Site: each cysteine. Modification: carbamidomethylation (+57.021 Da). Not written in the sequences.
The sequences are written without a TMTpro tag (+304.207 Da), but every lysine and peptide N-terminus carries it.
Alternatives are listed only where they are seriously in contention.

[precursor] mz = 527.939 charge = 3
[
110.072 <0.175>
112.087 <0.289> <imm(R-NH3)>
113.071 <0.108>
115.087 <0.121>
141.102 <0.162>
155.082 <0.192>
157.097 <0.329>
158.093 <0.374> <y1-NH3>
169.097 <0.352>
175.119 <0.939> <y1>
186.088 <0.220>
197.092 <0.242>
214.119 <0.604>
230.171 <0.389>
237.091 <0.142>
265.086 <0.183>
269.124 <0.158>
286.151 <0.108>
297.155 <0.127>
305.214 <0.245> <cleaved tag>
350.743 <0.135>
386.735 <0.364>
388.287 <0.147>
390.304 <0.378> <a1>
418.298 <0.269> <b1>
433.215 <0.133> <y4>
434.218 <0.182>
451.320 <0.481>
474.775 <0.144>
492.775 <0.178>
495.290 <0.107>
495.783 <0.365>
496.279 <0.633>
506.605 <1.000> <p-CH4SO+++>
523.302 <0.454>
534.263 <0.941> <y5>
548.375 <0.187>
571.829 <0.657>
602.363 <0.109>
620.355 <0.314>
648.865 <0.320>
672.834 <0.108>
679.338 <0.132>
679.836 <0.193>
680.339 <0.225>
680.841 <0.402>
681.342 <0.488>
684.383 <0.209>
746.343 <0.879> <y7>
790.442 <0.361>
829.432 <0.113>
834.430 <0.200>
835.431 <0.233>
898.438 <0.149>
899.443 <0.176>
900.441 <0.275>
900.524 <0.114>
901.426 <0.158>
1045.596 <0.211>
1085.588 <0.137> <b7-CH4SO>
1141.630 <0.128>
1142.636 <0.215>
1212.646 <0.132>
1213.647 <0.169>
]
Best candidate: IM[+15.9949]RDPDTGNSR
Reliability: 99%
Modified residues: oxidation on M2 | Elemental formula: C57[13C]7H109N19[15N]2O23S | Calculated mass: 1580.7901 Da | Intensity explained: 30% | Precursor neutral mass: 1580.795 Da | Order not fixed by the main ion series: M2-D4, P5-D6, G8-S10

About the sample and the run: The sample was prepared from Arabidopsis thaliana. Sample details: material: seedlings; medium: MS solid medium. For digestion, trypsin was used. Fragmentation by HCD; spectra measured on Q Exactive HF.